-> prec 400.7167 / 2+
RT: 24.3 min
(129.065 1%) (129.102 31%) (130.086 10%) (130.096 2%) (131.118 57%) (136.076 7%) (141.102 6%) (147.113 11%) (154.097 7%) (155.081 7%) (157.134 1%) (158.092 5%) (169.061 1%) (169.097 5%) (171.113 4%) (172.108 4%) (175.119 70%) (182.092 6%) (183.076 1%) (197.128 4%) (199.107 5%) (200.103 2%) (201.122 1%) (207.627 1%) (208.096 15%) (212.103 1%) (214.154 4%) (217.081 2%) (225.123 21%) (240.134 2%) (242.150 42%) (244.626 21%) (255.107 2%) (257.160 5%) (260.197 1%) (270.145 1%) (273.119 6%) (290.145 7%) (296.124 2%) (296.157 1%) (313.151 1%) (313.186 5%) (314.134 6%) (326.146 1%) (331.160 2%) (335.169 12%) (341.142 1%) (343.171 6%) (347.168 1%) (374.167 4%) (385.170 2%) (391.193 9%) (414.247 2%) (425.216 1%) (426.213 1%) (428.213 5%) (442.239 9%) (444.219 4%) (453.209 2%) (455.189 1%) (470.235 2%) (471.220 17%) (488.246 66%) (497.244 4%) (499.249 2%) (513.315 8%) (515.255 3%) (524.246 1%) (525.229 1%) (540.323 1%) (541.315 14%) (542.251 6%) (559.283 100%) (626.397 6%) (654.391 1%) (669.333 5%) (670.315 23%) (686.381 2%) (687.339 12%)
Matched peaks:
175.12 y1
290.15 y2
391.19 y3
488.25 y4
244.63 y4(2+)
559.28 y5
687.34 y6
242.15 b2
313.19 b3
158.09 y1-NH3
273.12 y2-NH3
374.17 y3-NH3
470.24 y4-H2O
471.22 y4-NH3
542.25 y5-NH3
669.33 y6-H2O
670.32 y6-NH3
335.17 y6-H2O(2+)
225.12 b2-NH3
296.16 b3-NH3
214.15 a2
141.10 AP-CO internal
169.10 AP internal
171.11 PT-CO internal
172.11 QA-CO internal
199.11 PT internal
200.10 QA internal
217.08 TD internal
270.15 APT internal
296.12 PTD-H2O internal
314.13 PTD internal
385.17 APTD internal
Peptide: LQAPTDR [near certain]
Mods: none | Elemental formula: C33H57N11O12 | Theoretical neutral mass: 799.4188 Da | Error: +0.0 ppm | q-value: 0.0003 | Neutral mass: 799.419 Da

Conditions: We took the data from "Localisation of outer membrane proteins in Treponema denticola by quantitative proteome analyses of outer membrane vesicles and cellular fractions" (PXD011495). Source organism: Treponema denticola ATCC 35405. Conditions of this sample: strain: ATCC 35405. Enzymatic digestion was performed using trypsin. Data were collected on Q Exactive.